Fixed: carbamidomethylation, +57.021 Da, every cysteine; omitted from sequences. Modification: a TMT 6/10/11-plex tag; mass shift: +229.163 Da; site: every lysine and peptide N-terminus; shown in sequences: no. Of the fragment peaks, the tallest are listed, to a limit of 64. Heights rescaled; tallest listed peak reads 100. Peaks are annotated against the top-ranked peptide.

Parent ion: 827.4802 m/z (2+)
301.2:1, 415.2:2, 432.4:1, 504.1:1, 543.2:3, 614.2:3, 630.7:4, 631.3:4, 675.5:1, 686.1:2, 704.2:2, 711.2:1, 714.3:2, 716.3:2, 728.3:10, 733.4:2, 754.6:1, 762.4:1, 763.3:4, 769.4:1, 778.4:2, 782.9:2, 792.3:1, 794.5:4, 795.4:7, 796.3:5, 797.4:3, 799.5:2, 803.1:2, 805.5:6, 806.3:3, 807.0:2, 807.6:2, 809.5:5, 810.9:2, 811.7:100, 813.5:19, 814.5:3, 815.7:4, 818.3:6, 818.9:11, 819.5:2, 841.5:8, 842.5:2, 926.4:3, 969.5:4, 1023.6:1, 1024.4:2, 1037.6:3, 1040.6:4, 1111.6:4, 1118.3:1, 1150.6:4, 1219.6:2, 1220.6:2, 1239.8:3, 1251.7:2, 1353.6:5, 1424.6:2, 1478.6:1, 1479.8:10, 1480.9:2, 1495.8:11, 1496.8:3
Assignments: 543.2 (b3), 614.2 (b4), 728.3 (b5), 795.4 (y7-H2O), 813.5 (y7), 814.5 (y7 13C), 841.5 (b6), 842.5 (b6 13C), 926.4 (y8), 1037.6 (b8), 1040.6 (y9), 1111.6 (y10), 1150.6 (b9), 1239.8 (y11), 1251.7 (b10), 1353.6 (y12), 1479.8 (b12), 1480.9 (b12 13C)
Ranked matches:
  ANQANIPVITLDR (99%)
Calculated mass: 1652.9413 Da; Mass error: +2.8 ppm; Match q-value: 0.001; Source protein: Ribose import binding protein RbsB (rbsB, P02925); Stretches of unproven order: P7-V8, L11-D12

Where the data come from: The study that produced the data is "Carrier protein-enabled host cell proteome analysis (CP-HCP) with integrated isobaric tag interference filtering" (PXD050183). The sample analysed here came from Escherichia coli. Sample conditions: strain: DH5-alpha; material: cell lysate digest; medium: LB broth. The protein sample was treated with trypsin for digestion. Mass spectrometer: Orbitrap Fusion. Fragmentation method: CID. Expect fragment mass errors of up to 0.5 m/z.